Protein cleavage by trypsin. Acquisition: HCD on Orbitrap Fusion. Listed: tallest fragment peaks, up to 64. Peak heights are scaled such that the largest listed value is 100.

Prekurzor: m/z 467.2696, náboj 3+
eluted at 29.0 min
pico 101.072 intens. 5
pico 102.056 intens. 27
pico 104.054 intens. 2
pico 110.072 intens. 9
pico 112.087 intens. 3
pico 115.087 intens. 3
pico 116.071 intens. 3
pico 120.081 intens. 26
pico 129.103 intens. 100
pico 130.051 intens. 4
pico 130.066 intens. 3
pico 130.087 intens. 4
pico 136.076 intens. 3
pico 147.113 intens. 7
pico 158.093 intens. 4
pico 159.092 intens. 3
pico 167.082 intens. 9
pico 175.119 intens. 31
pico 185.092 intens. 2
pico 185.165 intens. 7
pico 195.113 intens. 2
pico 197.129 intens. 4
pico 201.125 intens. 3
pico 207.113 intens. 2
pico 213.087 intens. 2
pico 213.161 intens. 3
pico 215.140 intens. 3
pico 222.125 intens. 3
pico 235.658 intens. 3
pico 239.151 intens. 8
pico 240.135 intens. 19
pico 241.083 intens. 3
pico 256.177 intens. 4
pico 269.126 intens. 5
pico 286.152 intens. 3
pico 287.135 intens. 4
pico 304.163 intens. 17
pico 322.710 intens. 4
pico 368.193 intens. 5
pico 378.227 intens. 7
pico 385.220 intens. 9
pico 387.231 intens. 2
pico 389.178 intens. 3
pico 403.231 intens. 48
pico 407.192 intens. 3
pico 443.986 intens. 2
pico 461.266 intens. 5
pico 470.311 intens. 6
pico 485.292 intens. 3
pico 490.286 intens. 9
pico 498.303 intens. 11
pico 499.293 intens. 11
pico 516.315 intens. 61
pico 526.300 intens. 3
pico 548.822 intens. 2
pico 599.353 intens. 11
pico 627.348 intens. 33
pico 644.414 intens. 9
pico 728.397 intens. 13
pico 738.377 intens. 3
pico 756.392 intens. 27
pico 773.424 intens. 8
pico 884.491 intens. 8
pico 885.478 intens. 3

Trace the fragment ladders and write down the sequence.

The precursor appears at m/z 467.2696 with charge 3+; its neutral mass is 1398.787 Da.

y series, read from the C-terminus, starting from water plus a proton (19.018):
y1 175.119: +156.101 = R
y2 304.163: +129.044 = E
y3 403.231: +99.068 = V
y4 516.315: +113.084 = L/I
y5 644.414: +128.099 = K
From the last y ion to the intact peptide (MH+): 755.38 = a gap, left open

The b ladder begins at 1.007 (a proton) and is read from the N-terminus:
b2 256.177: +255.170 = a gap that could be R + V
b3 385.220: +129.043 = E
b4 498.303: +113.083 = L/I
b5 627.348: +129.045 = E
b6 756.392: +129.044 = E
b7 884.491: +128.099 = K

So far the sequence reads {255.170}ELEEKLVER, with masses in place of the unread parts. Read L as L or I.

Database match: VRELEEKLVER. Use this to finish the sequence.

VR accounts for the 255.170 gap (calc. 255.170).
The whole peptide comes to 1398.783 Da, against 1398.787 measured.

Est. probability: 99%
What each peak is: 516.315 [y4]; 403.231 [y3]; 627.348 [b5]; 175.119 [y1]; 102.056 [immonium E]; 756.392 [b6]; 304.163 [y2]; 728.397 [a6]; 498.303 [b4]; 499.293 [b8(2+)]; 599.353 [a5]; 644.414 [y5]; 385.220 [b3]; 490.286 [b8-H2O(2+)]; 239.151 [b2-NH3]; 884.491 [b7]; 378.227 [y6-H2O(2+)]; 185.165 [LV-CO internal]; 470.311 [a4]; 368.193 [b3-NH3]; 461.266 [p-H2O(3+)]; 322.710 [y5(2+)]; 256.177 [b2]; 287.135 [y2-NH3]; 158.093 [y1-NH3]; 112.087 [immonium R-NH3]; 885.478 [y7-NH3]; 286.152 [y2-H2O]; 738.377 [b6-H2O]; 213.161 [LV internal]; 387.231 [y6(2+)]; 548.822 [b9(2+)]